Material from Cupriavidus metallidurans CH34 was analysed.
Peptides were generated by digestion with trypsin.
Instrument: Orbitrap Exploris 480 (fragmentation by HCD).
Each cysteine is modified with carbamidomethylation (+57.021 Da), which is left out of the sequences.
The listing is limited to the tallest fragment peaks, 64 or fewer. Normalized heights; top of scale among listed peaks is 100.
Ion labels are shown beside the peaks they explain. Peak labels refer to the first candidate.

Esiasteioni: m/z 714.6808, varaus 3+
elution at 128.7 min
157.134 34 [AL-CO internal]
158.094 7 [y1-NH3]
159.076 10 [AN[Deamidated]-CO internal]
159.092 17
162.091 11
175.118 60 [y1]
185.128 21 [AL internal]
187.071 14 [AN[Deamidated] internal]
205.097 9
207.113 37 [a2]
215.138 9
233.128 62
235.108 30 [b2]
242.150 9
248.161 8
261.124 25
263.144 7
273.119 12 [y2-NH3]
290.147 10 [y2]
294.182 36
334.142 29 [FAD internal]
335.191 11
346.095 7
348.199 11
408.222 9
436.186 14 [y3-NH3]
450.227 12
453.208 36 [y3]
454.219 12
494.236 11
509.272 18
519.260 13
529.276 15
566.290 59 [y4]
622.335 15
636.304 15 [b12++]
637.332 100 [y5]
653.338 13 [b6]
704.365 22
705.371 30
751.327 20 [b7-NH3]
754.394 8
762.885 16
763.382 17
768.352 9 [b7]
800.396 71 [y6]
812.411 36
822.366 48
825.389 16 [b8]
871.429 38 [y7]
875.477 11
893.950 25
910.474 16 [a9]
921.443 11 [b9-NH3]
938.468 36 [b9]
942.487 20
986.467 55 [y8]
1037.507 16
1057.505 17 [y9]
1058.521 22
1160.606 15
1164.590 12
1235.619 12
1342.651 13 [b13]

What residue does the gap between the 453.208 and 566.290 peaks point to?
The residue mass of leucine or isoleucine (L/I) is 113.084, which matches the gap of 113.082.

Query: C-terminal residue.
R = arginine.

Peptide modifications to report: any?
Yes. To report: deamidation on N7.

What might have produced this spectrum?
FSPLHAN[Deamidated]GLFADAYALYDR
P(correct): 95%
Alternative assignments: none found

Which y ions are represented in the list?
y1, y2, y3, y4, y5, y6, y7, y8 and y9.

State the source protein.
Phosphoglycolate phosphatase (cbbZ2, Q1LIH7), residues 81 to 99.

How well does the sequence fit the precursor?
Calculated m/z 714.6812 implies an error of -0.6 ppm.